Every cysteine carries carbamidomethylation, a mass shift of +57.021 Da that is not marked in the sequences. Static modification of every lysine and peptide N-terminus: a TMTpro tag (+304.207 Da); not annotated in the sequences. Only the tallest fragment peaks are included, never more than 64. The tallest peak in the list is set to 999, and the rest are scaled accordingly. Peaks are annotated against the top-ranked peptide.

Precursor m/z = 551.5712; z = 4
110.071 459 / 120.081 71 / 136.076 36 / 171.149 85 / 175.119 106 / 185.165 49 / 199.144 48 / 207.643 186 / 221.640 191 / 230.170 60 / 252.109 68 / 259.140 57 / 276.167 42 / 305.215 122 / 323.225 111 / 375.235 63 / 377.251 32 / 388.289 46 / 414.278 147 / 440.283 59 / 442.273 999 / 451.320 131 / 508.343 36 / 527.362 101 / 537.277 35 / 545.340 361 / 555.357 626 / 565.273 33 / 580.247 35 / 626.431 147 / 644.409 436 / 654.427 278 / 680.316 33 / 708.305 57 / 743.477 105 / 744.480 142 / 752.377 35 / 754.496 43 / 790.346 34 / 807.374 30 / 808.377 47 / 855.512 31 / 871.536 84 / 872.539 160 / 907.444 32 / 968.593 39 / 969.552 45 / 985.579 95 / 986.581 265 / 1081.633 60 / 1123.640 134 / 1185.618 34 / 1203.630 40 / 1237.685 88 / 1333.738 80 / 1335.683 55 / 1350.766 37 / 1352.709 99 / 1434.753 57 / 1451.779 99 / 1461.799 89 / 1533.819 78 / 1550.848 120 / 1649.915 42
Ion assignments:
m/z 175.119: y1 +R
m/z 276.167: y2 +T
m/z 375.235: y3 +V
m/z 545.340: y5 +GL
m/z 644.409: y6 +V
m/z 743.477: y7 +V
m/z 871.536: y8 +Q
m/z 985.579: y9 +N
m/z 442.273: b1 +H
m/z 221.640: b1^2
m/z 555.357: b2 +L
m/z 654.427: b3 +V
m/z 377.251: b4^2 +V
m/z 1081.633: b7 +VDN
m/z 259.140: y2-NH3
m/z 414.278: a1
m/z 527.362: a2
m/z 626.431: a3
m/z 171.149: VV-CO internal
m/z 199.144: VV internal
m/z 252.109: NH internal
m/z 110.071: imm H
m/z 305.215: cleaved tag
Best hit: HLVVVDNHNQVVGLVTR 99%
Calculated monoisotopic mass: 2202.2558 Da
Cleavages seen: 13 of 16
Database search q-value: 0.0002
Protein match: H(+)/Cl(-) exchange transporter 7 (Clcn7, P51799)
Protein positions: 766-782

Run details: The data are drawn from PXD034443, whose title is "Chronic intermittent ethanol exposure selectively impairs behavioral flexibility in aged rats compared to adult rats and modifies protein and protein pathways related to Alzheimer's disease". Source organism: Rattus norvegicus. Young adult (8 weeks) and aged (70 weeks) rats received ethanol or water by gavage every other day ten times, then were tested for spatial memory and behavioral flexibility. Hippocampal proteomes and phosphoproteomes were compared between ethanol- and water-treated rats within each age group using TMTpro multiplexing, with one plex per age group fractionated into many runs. Proteins were cut into peptides with trypsin. Measurements were performed with Q Exactive HF as the instrument.